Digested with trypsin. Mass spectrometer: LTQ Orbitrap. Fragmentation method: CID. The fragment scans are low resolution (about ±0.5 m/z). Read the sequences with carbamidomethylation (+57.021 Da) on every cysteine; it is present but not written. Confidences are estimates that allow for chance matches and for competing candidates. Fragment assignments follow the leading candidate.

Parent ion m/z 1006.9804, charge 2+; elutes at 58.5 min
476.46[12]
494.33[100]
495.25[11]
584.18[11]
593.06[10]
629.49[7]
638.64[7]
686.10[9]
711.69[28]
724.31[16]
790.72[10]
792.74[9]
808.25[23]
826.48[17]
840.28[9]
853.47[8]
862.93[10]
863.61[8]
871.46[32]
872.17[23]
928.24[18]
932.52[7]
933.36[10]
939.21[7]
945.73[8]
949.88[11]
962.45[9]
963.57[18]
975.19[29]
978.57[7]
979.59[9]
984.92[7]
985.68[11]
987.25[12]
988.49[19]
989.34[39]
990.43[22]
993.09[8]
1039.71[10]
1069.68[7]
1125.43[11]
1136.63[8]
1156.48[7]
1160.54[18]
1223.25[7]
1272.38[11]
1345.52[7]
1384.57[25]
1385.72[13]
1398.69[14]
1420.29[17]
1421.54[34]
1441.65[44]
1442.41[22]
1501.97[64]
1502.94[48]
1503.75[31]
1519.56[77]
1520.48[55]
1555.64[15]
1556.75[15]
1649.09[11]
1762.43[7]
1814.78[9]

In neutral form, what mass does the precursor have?
Neutral mass: 2011.946 Da; formula: (m/z − 1.00728) × 2.

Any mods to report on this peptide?
No modification to report.

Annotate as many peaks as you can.
494.33  y4
1519.56  b14
1520.48  b14 iso1
1441.65  y13
871.46  y15++
1384.57  y12
963.57  y17++
1160.54  b11
928.24  y16++
724.31  y6
1556.75  y14 iso1
1555.64  y14
1385.72  y12 iso1
495.25  y4 iso1
840.28  b8-NH3
853.47  y7
1156.48  y10

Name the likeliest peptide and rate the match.
* SAIWNGPMGVFEMVPYSK (confident, 99%)

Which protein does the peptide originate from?
Phosphoglycerate kinase A (P08891), residues 423 to 440 (not unique: other genes encoding it, 4).

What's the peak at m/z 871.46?
Identity of m/z 871.46: y15++ - the last 15 residues (WNGPMGVFEMVPYSK), charge 2+.

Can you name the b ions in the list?
b11 and b14.